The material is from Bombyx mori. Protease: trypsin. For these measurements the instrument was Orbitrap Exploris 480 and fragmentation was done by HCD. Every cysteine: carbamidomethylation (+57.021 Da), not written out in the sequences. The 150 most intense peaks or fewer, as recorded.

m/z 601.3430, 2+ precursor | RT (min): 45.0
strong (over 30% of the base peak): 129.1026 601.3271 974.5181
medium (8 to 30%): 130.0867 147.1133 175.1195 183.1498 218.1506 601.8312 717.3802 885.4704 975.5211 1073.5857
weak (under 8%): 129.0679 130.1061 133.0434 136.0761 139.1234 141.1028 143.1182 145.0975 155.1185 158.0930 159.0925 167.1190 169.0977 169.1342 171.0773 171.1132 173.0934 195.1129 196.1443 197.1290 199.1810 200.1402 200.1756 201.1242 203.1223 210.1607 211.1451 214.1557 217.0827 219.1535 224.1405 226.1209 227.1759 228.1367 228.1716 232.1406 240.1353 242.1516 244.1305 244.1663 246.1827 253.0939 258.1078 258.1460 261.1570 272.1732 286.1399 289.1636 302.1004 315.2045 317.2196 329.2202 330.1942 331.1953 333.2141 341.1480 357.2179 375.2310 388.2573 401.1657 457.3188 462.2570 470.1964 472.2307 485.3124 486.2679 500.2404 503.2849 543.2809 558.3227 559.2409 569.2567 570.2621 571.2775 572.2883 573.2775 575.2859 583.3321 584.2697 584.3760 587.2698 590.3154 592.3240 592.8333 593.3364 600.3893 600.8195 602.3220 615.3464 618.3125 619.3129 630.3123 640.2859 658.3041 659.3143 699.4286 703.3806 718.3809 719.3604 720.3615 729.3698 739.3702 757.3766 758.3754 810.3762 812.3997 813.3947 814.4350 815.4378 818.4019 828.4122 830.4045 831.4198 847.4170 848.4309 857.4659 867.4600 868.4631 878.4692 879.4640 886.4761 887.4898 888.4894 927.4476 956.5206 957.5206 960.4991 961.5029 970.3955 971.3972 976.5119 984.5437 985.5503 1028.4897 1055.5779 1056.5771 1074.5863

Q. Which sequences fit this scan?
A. KVSGLVDDAVAK (secure, 99%)

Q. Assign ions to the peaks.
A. 129.10: y1-H2O+, 974.52: y10+, 975.52: y10+ M+1, 147.11: y1+, 218.15: y2+, 1073.59: y11+, 130.09: y1-NH3+, 885.47: b9+, 717.38: y7+, 388.26: y4+, 592.83: parent-NH3++, 887.49: y9+, 228.17: b2+, 1074.59: y11+ M+1, 618.31: y6+, 984.54: b10+, 814.44: b8+, 503.28: y5+, 317.22: y3+, 200.14: y2-H2O+, 130.11: y1-H2O+ M+1, 886.48: b9+ M+1, 401.17: internal VDDA, 210.16: b2-H2O+, 888.49: y9+ M+1, 258.15: internal SGL, 242.15: internal AVA, 200.18: a2+, 211.15: b2-NH3+, 593.34: parent-NH3++ M+1, 357.22: internal VSGL, 1055.58: b11+, 457.32: a5+, 315.20: b3+, 485.31: b5+, 985.55: b10+ M+1, 286.14: internal DAV, 718.38: y7+ M+1, 815.44: b8+ M+1, 619.31: y6+ M+1, 226.12: internal VSG-H2O, 201.12: y2-NH3+, 302.10: internal DDA, 584.38: b6+, 219.15: y2+ M+1, 240.14: internal SGL-H2O, 868.46: b9-H2O+ M+1, 867.46: b9-H2O+, 244.13: internal VSG, 1056.58: b11+ M+1

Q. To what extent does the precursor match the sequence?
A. m/z calculated: 601.3430. Resulting error: 0.0 ppm.

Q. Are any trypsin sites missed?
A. No cut occurred after K1, so the count is 1.

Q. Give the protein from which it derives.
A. Succinate-semialdehyde dehydrogenase, mitochondrial (A0A8R1WP59), residues 367 to 378.